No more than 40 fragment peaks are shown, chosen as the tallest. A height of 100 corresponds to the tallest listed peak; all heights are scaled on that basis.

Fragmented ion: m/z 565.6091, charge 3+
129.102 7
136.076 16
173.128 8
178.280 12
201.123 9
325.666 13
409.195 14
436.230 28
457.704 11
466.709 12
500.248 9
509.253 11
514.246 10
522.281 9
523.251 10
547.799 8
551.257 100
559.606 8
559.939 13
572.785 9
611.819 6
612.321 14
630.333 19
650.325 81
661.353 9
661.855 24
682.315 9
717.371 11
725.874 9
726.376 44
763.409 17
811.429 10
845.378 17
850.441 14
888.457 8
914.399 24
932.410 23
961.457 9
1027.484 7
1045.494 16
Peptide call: LTHTGDGYSLVDFNR (prob. 0.90)
PTMs: none | Theoretical neutral mass: 1693.8060 Da | Cleavages seen: 6 of 14 | Source protein: Aspartyl/glutamyl-tRNA(Asn/Gln) amidotransferase subunit B (gatB, O30509) | Protein's organism: Bacillus subtilis | Measured neutral mass: 1693.805 Da | Order not shown by the fragments: L1-G7, F13-R15
Fragment assignments: 136.076 imm Y, 173.128 SL-28 internal, 201.123 SL internal, 325.666 y5(2+), 436.230 y3, 457.704 b9-18(2+), 466.709 b9(2+), 514.246 b10-18(2+), 523.251 b10(2+), 551.257 y4, 559.606 precursor-18(3+), 559.939 precursor-18(3+) iso1, 572.785 b11(2+), 650.325 y5, 682.315 b7, 763.409 y6, 845.378 b8, 850.441 y7, 914.399 b9-18, 932.410 b9, 1027.484 b10-18, 1045.494 b10

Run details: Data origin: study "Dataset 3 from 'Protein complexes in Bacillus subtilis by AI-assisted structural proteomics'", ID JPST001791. Organism(s): Bacillus subtilis subsp. subtilis str. 168. In-cell crosslinking mass spectrometry with the cleavable crosslinker DSSO was used to map protein-protein interactions in Bacillus subtilis. For this dataset the soluble proteome of crosslinked cells was separated by protein size exclusion chromatography into pools, each digested, with crosslinked peptides enriched and fractionated by cation exchange and peptide size exclusion chromatography before LC-MS; results were used to validate AlphaFold-Multimer models. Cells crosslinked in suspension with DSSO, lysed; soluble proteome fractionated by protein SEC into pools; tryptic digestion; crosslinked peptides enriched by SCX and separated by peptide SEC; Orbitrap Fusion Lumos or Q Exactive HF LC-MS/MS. The sample: strain: 168; material: cells, soluble proteome; treatment: in-cell crosslinking with DSSO; extract: crosslinked peptides enriched by cation exchange and size exclusion chromatography. Proteins were cut into peptides with trypsin. The spectra were recorded on Orbitrap Fusion Lumos.